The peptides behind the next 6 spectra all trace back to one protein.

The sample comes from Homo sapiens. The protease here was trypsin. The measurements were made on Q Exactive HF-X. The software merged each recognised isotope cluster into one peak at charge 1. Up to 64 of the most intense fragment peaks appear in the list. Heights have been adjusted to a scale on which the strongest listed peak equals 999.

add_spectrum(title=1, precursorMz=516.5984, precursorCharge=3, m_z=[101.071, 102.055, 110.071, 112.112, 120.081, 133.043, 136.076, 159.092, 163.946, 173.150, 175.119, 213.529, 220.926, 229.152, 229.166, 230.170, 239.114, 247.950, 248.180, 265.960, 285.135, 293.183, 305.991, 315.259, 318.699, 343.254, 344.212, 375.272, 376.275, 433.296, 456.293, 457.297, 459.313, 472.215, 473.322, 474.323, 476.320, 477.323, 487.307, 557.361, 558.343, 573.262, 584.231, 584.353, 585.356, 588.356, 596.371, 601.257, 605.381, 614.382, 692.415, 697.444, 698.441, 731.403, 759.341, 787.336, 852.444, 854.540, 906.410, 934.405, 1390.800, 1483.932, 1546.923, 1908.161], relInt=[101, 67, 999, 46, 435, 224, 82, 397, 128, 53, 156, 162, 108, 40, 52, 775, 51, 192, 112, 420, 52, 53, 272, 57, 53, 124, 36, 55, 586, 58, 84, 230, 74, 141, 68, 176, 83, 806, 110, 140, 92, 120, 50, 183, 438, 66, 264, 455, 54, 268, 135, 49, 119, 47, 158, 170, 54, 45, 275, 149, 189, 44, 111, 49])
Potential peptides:
- RDAEEWFHTK(+229.16) - firm
Fragment assignments: {"imm(E)": 102.06, "imm(H)": 110.07, "imm(F)": 120.08, "imm(W)": 159.09, "cleaved tag": 230.17, "int(HT)": 239.11, "int(FH)": 285.14, "y1": 376.28, "y2-H2O": 459.31, "b4": 472.22, "y2": 477.32, "a5": 573.26, "b5-NH3": 584.23, "y3-H2O": 596.37, "b5": 601.26, "y3": 614.38, "a6": 759.34, "b6": 787.34, "a7": 906.41, "b7": 934.41}

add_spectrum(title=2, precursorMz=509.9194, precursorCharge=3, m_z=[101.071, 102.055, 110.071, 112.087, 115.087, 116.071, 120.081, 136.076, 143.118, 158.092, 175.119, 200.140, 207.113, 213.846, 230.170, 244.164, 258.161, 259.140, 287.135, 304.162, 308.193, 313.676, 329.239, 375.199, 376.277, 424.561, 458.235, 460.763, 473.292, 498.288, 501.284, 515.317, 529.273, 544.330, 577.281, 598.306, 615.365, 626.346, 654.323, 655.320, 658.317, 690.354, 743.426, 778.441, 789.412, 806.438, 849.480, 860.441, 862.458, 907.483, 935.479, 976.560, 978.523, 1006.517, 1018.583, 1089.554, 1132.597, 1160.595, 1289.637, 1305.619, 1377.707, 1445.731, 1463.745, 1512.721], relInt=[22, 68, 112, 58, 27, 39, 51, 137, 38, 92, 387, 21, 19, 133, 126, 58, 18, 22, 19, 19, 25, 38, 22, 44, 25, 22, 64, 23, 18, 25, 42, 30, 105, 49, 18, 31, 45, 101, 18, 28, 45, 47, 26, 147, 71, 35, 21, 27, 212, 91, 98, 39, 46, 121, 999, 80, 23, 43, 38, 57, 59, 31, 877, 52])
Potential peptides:
- (+229.16)-REQYEAM(+15.99)AER - firm
Fragment assignments: {"imm(Q)": 101.07, "imm(E)": 102.06, "imm(R-NH3)": 112.09, "imm(Y)": 136.08, "y1-NH3": 158.09, "y1": 175.12, "cleaved tag": 230.17, "b2^2+": 258.16, "y2-NH3": 287.14, "y2": 304.16, "b3-NH3^2+": 313.68, "y3": 375.20, "y4-CH4SO": 458.24, "b2-NH3": 498.29, "b2": 515.32, "y5-CH4SO": 529.27, "b7^2+": 577.28, "b3-NH3": 626.35, "y6-CH4SO": 658.32, "a4": 778.44, "b4-NH3": 789.41, "b4": 806.44, "a5": 907.48, "b5": 935.48, "a6": 978.52, "b6": 1006.52, "b7-CH4SO": 1089.55, "b8-CH4SO": 1160.60, "b9-CH4SO": 1289.64}

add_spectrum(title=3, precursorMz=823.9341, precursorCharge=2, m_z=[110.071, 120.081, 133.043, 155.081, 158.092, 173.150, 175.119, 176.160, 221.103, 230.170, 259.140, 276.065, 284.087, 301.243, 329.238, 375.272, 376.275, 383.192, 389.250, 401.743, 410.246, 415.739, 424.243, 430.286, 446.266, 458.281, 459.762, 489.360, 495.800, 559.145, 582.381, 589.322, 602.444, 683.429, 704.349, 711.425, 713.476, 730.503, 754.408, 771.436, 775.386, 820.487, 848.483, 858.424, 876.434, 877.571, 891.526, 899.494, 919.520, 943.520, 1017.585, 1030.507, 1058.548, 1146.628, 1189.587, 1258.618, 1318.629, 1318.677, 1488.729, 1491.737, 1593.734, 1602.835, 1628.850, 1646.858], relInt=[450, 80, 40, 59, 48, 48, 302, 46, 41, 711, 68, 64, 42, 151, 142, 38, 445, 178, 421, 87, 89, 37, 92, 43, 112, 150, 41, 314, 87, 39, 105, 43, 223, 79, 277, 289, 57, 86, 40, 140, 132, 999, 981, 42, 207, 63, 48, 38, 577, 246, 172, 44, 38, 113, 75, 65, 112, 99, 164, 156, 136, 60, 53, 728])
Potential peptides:
- (+229.16)-VEMDATPGIDLTR - firm
Fragment assignments: {"y1-NH3": 158.09, "y1": 175.12, "cleaved tag": 230.17, "y2-NH3": 259.14, "a1": 301.24, "b1": 329.24, "int(PGID)": 383.19, "y3": 389.25, "a2": 430.29, "b2": 458.28, "b3": 589.32, "b4": 704.35, "y7-NH3": 754.41, "y7": 771.44, "b5": 775.39, "b6-H2O": 858.42, "b6": 876.43, "y9": 943.52, "b8": 1030.51, "y10": 1058.55, "y11": 1189.59, "b10": 1258.62, "y12": 1318.63, "precursor": 1646.86}

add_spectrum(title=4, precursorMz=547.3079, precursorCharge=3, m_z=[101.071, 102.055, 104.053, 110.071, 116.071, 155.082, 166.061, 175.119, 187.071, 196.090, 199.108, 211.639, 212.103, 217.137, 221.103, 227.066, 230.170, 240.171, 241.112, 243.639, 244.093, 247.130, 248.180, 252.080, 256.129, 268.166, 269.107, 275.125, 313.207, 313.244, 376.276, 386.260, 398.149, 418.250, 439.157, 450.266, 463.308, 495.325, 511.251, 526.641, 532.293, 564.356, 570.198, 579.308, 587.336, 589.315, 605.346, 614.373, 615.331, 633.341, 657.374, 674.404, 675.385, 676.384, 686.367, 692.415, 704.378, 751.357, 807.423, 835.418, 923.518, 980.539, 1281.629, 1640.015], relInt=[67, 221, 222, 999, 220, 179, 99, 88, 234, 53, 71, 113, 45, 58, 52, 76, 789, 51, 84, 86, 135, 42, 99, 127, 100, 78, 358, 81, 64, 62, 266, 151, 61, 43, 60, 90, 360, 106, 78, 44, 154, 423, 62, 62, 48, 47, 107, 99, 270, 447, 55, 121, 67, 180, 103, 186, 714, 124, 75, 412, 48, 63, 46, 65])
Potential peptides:
- (+229.16)-STNTAMIQTSK(+229.16) - firm
Fragment assignments: {"imm(Q)": 101.07, "imm(M)": 104.05, "cleaved tag": 230.17, "y1": 376.28, "b2": 418.25, "y2": 463.31, "b3": 532.29, "y3": 564.36, "a4": 605.35, "b4-H2O": 615.33, "b4": 633.34, "y4-H2O": 674.40, "y4-NH3": 675.39, "a5": 676.38, "b5-H2O": 686.37, "y4": 692.42, "b5": 704.38, "a6": 807.42, "b6": 835.42}

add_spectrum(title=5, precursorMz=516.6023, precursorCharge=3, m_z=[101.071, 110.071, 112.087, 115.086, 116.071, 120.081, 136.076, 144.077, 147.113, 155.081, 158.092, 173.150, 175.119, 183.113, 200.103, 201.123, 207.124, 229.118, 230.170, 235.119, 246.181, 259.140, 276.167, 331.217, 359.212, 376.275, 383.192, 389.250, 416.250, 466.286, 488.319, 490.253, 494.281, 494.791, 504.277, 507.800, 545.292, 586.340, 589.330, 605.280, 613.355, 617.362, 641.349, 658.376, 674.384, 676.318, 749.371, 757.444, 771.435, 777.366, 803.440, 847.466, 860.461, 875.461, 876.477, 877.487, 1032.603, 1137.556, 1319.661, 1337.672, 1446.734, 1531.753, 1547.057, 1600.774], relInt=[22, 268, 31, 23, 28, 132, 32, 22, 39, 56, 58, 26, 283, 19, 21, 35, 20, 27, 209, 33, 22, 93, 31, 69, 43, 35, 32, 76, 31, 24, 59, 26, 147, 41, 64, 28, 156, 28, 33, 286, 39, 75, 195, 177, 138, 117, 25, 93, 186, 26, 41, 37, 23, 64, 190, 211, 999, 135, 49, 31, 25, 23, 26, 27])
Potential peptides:
- (+229.16)-EMDATPGIDLTR - firm
Fragment assignments: {"imm(R-NH3)": 112.09, "y1-NH3": 158.09, "y1": 175.12, "cleaved tag": 230.17, "y2-NH3": 259.14, "y2": 276.17, "a1": 331.22, "b1": 359.21, "int(PGID)": 383.19, "y3": 389.25, "b2": 490.25, "y4": 504.28, "b3": 605.28, "y5": 617.36, "y6": 674.38, "b4": 676.32, "a5": 749.37, "y7": 771.44, "b5": 777.37}

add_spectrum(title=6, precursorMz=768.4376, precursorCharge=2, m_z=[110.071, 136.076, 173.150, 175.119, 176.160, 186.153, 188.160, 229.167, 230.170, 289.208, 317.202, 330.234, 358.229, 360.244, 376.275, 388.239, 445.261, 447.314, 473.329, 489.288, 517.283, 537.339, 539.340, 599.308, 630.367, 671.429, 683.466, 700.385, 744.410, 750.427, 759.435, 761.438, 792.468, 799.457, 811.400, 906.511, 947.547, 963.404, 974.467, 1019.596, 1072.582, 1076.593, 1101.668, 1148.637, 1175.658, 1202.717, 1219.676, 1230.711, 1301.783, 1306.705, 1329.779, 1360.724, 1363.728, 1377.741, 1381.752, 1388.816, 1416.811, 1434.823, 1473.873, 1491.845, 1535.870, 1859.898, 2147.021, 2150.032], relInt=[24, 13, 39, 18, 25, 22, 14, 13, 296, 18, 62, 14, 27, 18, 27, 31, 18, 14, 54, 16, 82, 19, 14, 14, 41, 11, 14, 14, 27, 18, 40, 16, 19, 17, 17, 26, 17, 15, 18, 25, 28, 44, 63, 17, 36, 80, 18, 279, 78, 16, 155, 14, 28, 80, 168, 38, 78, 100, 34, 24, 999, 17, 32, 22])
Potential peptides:
- (+229.16)-SAELNK(+229.16)EVST - firm
Fragment assignments: {"cleaved tag": 230.17, "a1": 289.21, "b1": 317.20, "a2": 360.24, "b2": 388.24, "a3": 489.29, "b3": 517.28, "b4": 630.37, "b5": 744.41, "precursor-H2O^2+": 759.44, "y5": 792.47, "y6": 906.51, "y7": 1019.60, "b6": 1101.67, "y8": 1148.64, "a7": 1202.72, "y9": 1219.68, "b7": 1230.71, "a8": 1301.78, "b8": 1329.78, "a9": 1388.82, "b9": 1416.81, "precursor": 1535.87}

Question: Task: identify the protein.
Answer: Keratin, type I cytoskeletal 13 (KRT13, P13646).

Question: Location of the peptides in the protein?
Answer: VEMDATPGIDLTR (260-272), EMDATPGIDLTR (261-272), REQYEAMAER (278-287), RDAEEWFHTK (290-299), SAELNKEVST (300-309), STNTAMIQTSK (308-318).

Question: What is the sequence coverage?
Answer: Together they cover 52 out of 458 residues (11%).